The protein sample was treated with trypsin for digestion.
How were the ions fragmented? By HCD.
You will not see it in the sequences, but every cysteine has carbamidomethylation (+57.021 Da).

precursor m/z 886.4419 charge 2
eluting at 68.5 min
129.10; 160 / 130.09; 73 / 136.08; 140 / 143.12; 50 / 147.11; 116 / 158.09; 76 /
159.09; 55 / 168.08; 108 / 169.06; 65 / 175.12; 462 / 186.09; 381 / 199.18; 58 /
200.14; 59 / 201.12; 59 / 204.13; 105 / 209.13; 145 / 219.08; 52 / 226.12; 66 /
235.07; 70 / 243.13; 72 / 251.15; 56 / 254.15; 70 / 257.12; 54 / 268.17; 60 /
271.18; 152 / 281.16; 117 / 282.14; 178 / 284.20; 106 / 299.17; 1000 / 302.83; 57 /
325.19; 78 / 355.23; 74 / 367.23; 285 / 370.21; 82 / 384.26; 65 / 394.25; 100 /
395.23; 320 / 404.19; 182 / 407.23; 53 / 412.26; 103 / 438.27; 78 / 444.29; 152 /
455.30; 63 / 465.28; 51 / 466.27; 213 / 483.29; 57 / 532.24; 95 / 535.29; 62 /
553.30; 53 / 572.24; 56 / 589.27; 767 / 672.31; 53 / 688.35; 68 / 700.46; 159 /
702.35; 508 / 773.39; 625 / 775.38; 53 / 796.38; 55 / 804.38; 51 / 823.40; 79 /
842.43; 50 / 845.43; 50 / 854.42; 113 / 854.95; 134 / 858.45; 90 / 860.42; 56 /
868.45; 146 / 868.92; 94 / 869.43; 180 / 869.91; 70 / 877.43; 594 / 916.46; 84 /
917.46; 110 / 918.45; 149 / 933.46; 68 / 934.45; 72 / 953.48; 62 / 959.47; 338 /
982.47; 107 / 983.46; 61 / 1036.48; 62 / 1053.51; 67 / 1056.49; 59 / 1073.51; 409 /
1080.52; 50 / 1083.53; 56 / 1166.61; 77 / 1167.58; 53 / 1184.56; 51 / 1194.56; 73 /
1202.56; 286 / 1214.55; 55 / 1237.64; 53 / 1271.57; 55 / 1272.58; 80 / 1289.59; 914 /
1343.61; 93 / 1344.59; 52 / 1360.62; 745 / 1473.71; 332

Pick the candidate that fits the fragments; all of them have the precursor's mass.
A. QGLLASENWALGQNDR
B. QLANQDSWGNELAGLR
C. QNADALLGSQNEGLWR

Option A.

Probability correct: 99%
Fragment matches: y1+ 175.12; y3+ 404.19; y4+ 532.24; y5+ 589.27; y6+ 702.35; y7+ 773.39; y8+ 959.47; y9+ 1073.51; y10+ 1202.56; y11+ 1289.59; y12+ 1360.62; y13+ 1473.71; b2+ 186.09; b3+ 299.17; b4+ 412.26; b5+ 483.29; y5-NH3+ 572.24; y9-NH3+ 1056.49; y11-H2O+ 1271.57; y12-NH3++ 672.31; b2-H2O+ 168.08; b2-NH3+ 169.06; b3-H2O+ 281.16; b3-NH3+ 282.14; b4-H2O+ 394.25; b4-NH3+ 395.23; b5-H2O+ 465.28; b5-NH3+ 466.27; b6-NH3+ 553.30; b8-NH3+ 796.38; b9-NH3+ 982.47; b10-NH3+ 1053.51; a2+ 158.09; a3+ 271.18; a4+ 384.26; a5+ 455.30; precursor-H2O++ 877.43; internal GLL 284.20; internal GLLA 355.23; internal ALGQ 370.21; immonium W 159.09; y11-H2O+ iso1 1272.58